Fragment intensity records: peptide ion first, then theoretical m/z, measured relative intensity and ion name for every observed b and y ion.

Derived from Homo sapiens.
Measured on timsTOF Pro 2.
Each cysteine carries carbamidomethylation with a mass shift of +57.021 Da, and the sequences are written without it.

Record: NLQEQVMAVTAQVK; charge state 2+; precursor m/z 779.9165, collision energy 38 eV
    <peak mz="228.134" i="53"/> b2+
    <peak mz="356.193" i="78"/> b3+
    <peak mz="445.277" i="56"/> y4+
    <peak mz="485.235" i="60"/> b4+
    <peak mz="546.325" i="42"/> y5+
    <peak mz="613.294" i="52"/> b5+
    <peak mz="645.393" i="42"/> y6+
    <peak mz="716.430" i="25"/> y7+
    <peak mz="847.471" i="100"/> y8+
    <peak mz="914.440" i="47"/> b8+
    <peak mz="946.539" i="64"/> y9+
    <peak mz="1013.508" i="42"/> b9+
    <peak mz="1074.598" i="31"/> y10+
    <peak mz="1203.640" i="24"/> y11+

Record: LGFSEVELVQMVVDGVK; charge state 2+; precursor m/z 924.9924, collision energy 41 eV
    <peak mz="303.203" i="92"/> y3+
    <peak mz="318.181" i="24"/> b3+
    <peak mz="405.213" i="48"/> b4+
    <peak mz="418.230" i="59"/> y4+
    <peak mz="517.298" i="100"/> y5+
    <peak mz="534.256" i="48"/> b5+
    <peak mz="616.366" i="46"/> y6+
    <peak mz="633.324" i="49"/> b6+
    <peak mz="747.407" i="52"/> y7+
    <peak mz="762.367" i="25"/> b7+
    <peak mz="875.451" i="27"/> b8+
    <peak mz="875.466" i="73"/> y8+
    <peak mz="974.519" i="81"/> b9+
    <peak mz="974.534" i="9"/> y9+
    <peak mz="1087.618" i="66"/> y10+
    <peak mz="1216.661" i="56"/> y11+
    <peak mz="1233.618" i="36"/> b11+
    <peak mz="1315.729" i="25"/> y12+

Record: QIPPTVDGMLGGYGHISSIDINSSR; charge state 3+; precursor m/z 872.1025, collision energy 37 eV
    <peak mz="242.150" i="100"/> b2+
    <peak mz="262.151" i="7"/> y2+
    <peak mz="339.203" i="42"/> b3+
    <peak mz="691.337" i="39"/> y6+
    <peak mz="804.421" i="55"/> y7+
    <peak mz="978.485" i="55"/> y9+
    <peak mz="1039.502" i="52"/> y20++
    <peak mz="1138.552" i="72"/> y22++
    <peak mz="1187.079" i="47"/> y23++

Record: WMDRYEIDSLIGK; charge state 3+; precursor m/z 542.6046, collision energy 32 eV
    <peak mz="317.218" i="57"/> y3+
    <peak mz="430.302" i="70"/> y4+
    <peak mz="589.255" i="100"/> b4+
    <peak mz="632.361" i="58"/> y6+
    <peak mz="720.364" i="79"/> y12++
    <peak mz="745.445" i="52"/> y7+
    <peak mz="881.361" i="56"/> b6+
    <peak mz="1037.551" i="50"/> y9+
    <peak mz="1109.472" i="74"/> b8+

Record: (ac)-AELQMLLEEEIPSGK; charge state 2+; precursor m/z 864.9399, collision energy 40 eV
    <peak mz="243.098" i="57"/> b2+
    <peak mz="291.166" i="35"/> y3+
    <peak mz="356.182" i="7"/> b3+
    <peak mz="388.219" i="100"/> y4+
    <peak mz="484.240" i="56"/> b4+
    <peak mz="501.303" i="18"/> y5+
    <peak mz="615.281" i="49"/> b5+
    <peak mz="630.346" i="6"/> y6+
    <peak mz="728.365" i="49"/> b6+
    <peak mz="759.388" i="35"/> y7+
    <peak mz="841.449" i="40"/> b7+
    <peak mz="888.431" i="46"/> y8+
    <peak mz="970.491" i="30"/> b8+
    <peak mz="1001.515" i="34"/> y9+
    <peak mz="1099.534" i="6"/> b9+
    <peak mz="1114.599" i="18"/> y10+
    <peak mz="1245.640" i="14"/> y11+

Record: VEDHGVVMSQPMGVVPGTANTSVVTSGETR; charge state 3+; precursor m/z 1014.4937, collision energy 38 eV
    <peak mz="276.167" i="100"/> y2+
    <peak mz="549.263" i="47"/> y5+
    <peak mz="611.307" i="91"/> y12++
    <peak mz="637.294" i="46"/> b6+
    <peak mz="650.310" i="60"/> y6+
    <peak mz="684.308" i="86"/> b13++
    <peak mz="733.842" i="41"/> b14++
    <peak mz="736.362" i="83"/> b7+
    <peak mz="738.868" i="84"/> y15++
    <peak mz="749.379" i="73"/> y7+
    <peak mz="783.376" i="64"/> b15++
    <peak mz="788.402" i="70"/> y16++
    <peak mz="860.413" i="62"/> b17++
    <peak mz="867.403" i="65"/> b8+
    <peak mz="935.479" i="24"/> y9+
    <peak mz="954.435" i="27"/> b9+
    <peak mz="980.494" i="98"/> y20++
    <peak mz="1036.527" i="10"/> y10+
    <peak mz="1044.523" i="41"/> y21++
    <peak mz="1054.001" i="41"/> b21++
    <peak mz="1082.494" i="55"/> b10+
    <peak mz="1150.570" i="24"/> y11+
    <peak mz="1322.655" i="41"/> y13+
    <peak mz="1476.729" i="12"/> y15+

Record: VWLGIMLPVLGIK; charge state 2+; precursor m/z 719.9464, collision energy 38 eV
    <peak mz="286.155" i="84"/> b2+
    <peak mz="317.218" i="82"/> y3+
    <peak mz="430.302" i="57"/> y4+
    <peak mz="456.261" i="48"/> b4+
    <peak mz="569.345" i="60"/> b5+
    <peak mz="626.424" i="100"/> y6+
    <peak mz="700.385" i="50"/> b6+
    <peak mz="739.508" i="87"/> y7+
    <peak mz="870.548" i="69"/> y8+
    <peak mz="983.632" i="46"/> y9+
    <peak mz="1040.654" i="57"/> y10+
    <peak mz="1153.738" i="59"/> y11+

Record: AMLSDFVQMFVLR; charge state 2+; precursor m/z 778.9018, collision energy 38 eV
    <peak mz="387.271" i="85"/> y3+
    <peak mz="403.201" i="100"/> b4+
    <peak mz="518.228" i="55"/> b5+
    <peak mz="665.296" i="63"/> b6+
    <peak mz="665.380" i="50"/> y5+
    <peak mz="793.439" i="49"/> y6+
    <peak mz="892.507" i="18"/> y7+
    <peak mz="1023.464" i="46"/> b9+
    <peak mz="1154.603" i="54"/> y9+
    <peak mz="1241.635" i="13"/> y10+

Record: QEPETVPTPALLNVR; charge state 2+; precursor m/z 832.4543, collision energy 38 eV
    <peak mz="501.314" i="64"/> y4+
    <peak mz="585.251" i="59"/> b5+
    <peak mz="684.320" i="48"/> b6+
    <peak mz="782.488" i="45"/> y7+
    <peak mz="882.420" i="48"/> b8+
    <peak mz="883.536" i="43"/> y8+
    <peak mz="980.589" i="100"/> y9+
    <peak mz="1079.657" i="51"/> y10+
    <peak mz="1180.705" i="48"/> y11+
    <peak mz="1390.721" i="59"/> b13+
    <peak mz="1406.800" i="39"/> y13+

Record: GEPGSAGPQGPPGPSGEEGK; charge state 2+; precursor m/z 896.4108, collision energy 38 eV
    <peak mz="333.177" i="41"/> y3+
    <peak mz="428.178" i="37"/> b5+
    <peak mz="499.215" i="100"/> b6+
    <peak mz="519.241" i="45"/> y5+
    <peak mz="556.236" i="38"/> b7+
    <peak mz="703.326" i="28"/> y7+
    <peak mz="781.348" i="60"/> b9+
    <peak mz="838.369" i="59"/> b10+
    <peak mz="857.400" i="45"/> y9+
    <peak mz="935.422" i="40"/> b11+
    <peak mz="954.453" i="93"/> y10+
    <peak mz="1011.474" i="28"/> y11+
    <peak mz="1032.474" i="11"/> b12+
    <peak mz="1089.496" i="41"/> b13+
    <peak mz="1186.549" i="37"/> b14+
    <peak mz="1236.585" i="32"/> y13+
    <peak mz="1273.581" i="27"/> b15+
    <peak mz="1293.607" i="59"/> y14+
    <peak mz="1364.644" i="25"/> y15+
    <peak mz="1588.687" i="37"/> b18+

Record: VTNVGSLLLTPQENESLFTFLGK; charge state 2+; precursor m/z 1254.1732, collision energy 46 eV
    <peak mz="464.287" i="81"/> y4+
    <peak mz="558.288" i="100"/> b6+
    <peak mz="565.334" i="46"/> y5+
    <peak mz="671.372" i="67"/> b7+
    <peak mz="712.403" i="79"/> y6+
    <peak mz="784.456" i="70"/> b8+
    <peak mz="897.540" i="46"/> b9+
    <peak mz="998.588" i="35"/> b10+
    <peak mz="1284.647" i="63"/> y11+
    <peak mz="1509.758" i="98"/> y13+
    <peak mz="1610.806" i="40"/> y14+